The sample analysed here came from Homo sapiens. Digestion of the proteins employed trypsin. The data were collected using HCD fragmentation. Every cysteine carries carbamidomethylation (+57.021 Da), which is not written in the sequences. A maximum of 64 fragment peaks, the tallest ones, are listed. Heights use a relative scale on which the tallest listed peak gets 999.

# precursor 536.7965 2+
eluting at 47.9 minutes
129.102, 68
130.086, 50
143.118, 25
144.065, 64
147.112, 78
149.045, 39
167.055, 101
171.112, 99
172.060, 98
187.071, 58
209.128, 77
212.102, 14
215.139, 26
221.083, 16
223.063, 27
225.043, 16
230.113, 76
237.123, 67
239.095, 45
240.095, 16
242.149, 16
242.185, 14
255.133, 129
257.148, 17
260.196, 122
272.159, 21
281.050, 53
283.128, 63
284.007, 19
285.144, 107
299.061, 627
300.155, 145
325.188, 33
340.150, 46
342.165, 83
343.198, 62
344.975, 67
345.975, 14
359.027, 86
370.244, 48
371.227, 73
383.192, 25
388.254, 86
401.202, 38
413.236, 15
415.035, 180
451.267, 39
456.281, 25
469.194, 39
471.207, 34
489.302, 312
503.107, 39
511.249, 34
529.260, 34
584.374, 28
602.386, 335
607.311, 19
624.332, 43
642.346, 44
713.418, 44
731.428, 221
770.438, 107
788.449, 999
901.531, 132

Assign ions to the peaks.
147.112,y1 +K
260.196,y2 +L
388.254,y3 +Q
489.302,y4 +T
602.386,y5 +L
731.428,y6 +E
788.449,y7 +G
901.531,y8 +I
451.267,y8 2+
172.060,b1 +[+42.0106]-E
285.144,b2 +I
342.165,b3 +G
471.207,b4 +E
129.102,y1-H2O
130.086,y1-NH3
242.185,y2-H2O
370.244,y3-H2O
371.227,y3-NH3
584.374,y5-H2O
713.418,y6-H2O
770.438,y7-H2O
144.065,a1
257.148,a2
143.118,int(IG-CO)
171.112,int(IG)
187.071,int(GE)
212.102,int(TQ-H2O)
215.139,int(LT)
230.113,int(TQ)
242.149,int(QL)
300.155,int(IGE)
325.188,int(LTQ-H2O)
343.198,int(LTQ)
401.202,int(GELT)
413.236,int(IGEL)
456.281,int(LTQL)

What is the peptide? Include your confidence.
[+42.0106]-EIGELTQLK (99%)